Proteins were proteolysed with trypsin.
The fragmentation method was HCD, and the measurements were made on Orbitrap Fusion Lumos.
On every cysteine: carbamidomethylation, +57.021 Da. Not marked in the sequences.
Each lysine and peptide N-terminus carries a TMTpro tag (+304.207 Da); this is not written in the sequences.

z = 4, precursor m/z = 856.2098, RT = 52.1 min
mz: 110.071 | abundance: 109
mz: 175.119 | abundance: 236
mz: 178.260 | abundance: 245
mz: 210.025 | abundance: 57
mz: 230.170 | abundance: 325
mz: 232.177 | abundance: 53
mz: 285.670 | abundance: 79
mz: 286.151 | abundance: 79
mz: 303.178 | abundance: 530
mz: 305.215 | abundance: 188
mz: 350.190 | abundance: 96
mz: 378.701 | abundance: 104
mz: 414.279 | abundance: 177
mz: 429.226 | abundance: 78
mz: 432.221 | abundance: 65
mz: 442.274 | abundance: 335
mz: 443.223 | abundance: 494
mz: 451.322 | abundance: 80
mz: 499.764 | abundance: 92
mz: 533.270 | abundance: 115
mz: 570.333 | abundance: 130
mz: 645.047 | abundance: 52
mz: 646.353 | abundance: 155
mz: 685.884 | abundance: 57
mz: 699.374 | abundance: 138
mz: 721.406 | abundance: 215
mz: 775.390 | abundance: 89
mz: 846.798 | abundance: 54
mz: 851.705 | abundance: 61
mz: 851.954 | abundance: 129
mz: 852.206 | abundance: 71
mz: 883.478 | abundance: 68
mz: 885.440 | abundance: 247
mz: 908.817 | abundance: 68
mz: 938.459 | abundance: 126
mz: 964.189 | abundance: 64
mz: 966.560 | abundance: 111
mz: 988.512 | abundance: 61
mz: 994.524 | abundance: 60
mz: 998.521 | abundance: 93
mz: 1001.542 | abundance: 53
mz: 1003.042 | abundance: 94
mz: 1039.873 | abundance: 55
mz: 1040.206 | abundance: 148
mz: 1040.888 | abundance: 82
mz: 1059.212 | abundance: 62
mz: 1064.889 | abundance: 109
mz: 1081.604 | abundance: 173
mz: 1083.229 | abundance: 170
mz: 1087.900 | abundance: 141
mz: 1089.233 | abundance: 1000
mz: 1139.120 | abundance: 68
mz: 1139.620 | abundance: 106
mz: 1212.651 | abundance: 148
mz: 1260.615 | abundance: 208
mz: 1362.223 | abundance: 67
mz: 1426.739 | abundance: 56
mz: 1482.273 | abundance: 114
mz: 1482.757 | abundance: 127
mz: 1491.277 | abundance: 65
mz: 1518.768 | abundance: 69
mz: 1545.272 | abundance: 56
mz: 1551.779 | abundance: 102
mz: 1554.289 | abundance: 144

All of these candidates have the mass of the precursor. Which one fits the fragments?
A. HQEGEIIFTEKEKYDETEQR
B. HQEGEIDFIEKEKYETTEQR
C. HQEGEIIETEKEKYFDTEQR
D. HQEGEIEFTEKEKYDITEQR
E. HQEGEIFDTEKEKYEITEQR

(E)
Tally of matched b and y ions: 18 for A, 21 for B, 18 for C, 19 for D and 27 for E.

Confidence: near certain, 99%
Peak labels:
110.071  imm(H)
175.119  y1+
285.670  b2++
286.151  y2-NH3+
303.178  y2+
305.215  tag ion
350.190  b3++
378.701  b4++
414.279  a1+
432.221  y3+
442.274  b1+
443.223  b5++
499.764  b6++
533.270  y4+
570.333  b2+
646.353  y5+
685.884  y8++
699.374  b3+
721.406  y12+++
775.390  y6+
851.705  parent-H2O++++
851.954  parent-NH3++++
852.206  parent-NH3++++ isotope
885.440  b5+
938.459  y7+
966.560  y10++
998.521  b6+
1081.604  y12++
1083.229  b19+++
1139.120  y13++
1139.620  y13++ isotope
1212.651  y14++
1260.615  b8+
1362.223  y17++
1426.739  y18++
1482.273  y19-NH3++